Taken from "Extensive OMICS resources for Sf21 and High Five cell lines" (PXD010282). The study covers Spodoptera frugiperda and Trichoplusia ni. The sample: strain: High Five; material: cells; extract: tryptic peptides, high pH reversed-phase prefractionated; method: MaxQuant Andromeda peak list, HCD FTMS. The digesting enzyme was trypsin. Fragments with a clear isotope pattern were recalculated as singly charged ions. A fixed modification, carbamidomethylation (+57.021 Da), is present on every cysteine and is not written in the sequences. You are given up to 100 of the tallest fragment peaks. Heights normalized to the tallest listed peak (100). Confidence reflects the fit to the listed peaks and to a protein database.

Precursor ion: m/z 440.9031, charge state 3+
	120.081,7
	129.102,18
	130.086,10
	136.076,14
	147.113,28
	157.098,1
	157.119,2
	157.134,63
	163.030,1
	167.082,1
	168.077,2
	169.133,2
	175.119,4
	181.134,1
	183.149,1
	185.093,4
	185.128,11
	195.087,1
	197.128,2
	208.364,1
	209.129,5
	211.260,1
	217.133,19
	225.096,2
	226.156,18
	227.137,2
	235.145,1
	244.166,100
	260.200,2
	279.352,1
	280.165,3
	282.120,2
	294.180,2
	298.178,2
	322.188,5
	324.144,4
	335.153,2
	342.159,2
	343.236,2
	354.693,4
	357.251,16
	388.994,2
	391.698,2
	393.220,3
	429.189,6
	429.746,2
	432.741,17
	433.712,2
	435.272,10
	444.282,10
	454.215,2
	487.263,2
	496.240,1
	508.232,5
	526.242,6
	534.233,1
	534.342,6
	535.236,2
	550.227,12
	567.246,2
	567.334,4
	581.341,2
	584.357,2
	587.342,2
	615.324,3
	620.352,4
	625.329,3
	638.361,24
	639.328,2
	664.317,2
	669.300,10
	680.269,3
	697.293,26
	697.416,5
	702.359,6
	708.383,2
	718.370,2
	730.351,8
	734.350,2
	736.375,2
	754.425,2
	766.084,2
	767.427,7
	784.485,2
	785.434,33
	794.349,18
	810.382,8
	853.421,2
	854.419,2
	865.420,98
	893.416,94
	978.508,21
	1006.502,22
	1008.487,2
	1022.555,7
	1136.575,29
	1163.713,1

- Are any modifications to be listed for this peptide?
  The answer is no.

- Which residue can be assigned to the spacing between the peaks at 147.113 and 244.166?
  For a gap of 97.053, the match is proline (P), with residue mass 97.053.

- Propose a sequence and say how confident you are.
  ALYDRDFPVPK
Estimated confidence: high, 99%

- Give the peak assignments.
  y1: 147.113
y2: 244.166
y3: 343.236
y5 2+: 294.180
y7 2+: 429.746
y8 2+: 487.263
y9: 1136.575
y10 2+: 625.329
b2: 185.128
b6: 734.350
y1-H2O: 129.102
y1-NH3: 130.086
y2-H2O: 226.156
y2-NH3: 227.137
a2: 157.134
int. DRDF: 534.233
int. YDRD: 550.227
immonium F: 120.081
immonium Y: 136.076

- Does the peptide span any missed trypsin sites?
  1, located after R5.

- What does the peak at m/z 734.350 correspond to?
  Identity of m/z 734.350: b6 - the first 6 residues (ALYDRD), charge 1+.